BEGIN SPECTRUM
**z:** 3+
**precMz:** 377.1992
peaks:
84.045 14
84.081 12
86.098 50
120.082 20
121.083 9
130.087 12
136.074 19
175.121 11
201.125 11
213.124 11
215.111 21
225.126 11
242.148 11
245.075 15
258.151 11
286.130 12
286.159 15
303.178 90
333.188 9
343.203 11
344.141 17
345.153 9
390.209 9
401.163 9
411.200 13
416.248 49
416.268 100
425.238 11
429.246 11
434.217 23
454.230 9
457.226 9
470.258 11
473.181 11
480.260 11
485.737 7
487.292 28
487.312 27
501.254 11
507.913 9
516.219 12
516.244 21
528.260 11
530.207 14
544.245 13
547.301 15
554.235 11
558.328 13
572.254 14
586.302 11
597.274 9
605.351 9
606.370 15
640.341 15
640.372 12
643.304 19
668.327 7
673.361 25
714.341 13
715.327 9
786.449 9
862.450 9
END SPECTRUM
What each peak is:
- 84.045: imm. E-H2O
- 86.098: imm. L/I
- 175.121: y1
- 242.148: int(IQ)
- 245.075: int(DE)
- 286.159: y2-NH3
- 303.178: y2
- 344.141: b3
- 416.268: y3
- 457.226: b4
- 470.258: y4-NH3
- 473.181: int(DEID)
- 487.292: y4
- 554.235: b5-H2O
- 558.328: y5
- 572.254: b5
- 643.304: b6
- 673.361: y6
- 714.341: b7
- 786.449: y7
Rank 1: VDEIDAAIQR (99%)
Calculated monoisotopic mass: 1128.5775 Da; Precursor error: -1.5 ppm; Bond coverage: 7 of 9; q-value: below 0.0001; Neutral mass: 1128.576 Da

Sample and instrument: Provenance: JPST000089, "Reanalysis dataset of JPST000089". In terms of species, the sample is from Homo sapiens. Experimental condition: strain: TIG-120; material: dermal fibroblast cells. The peptides come from proteins digested with trypsin. Acquired on TripleTOF 5600.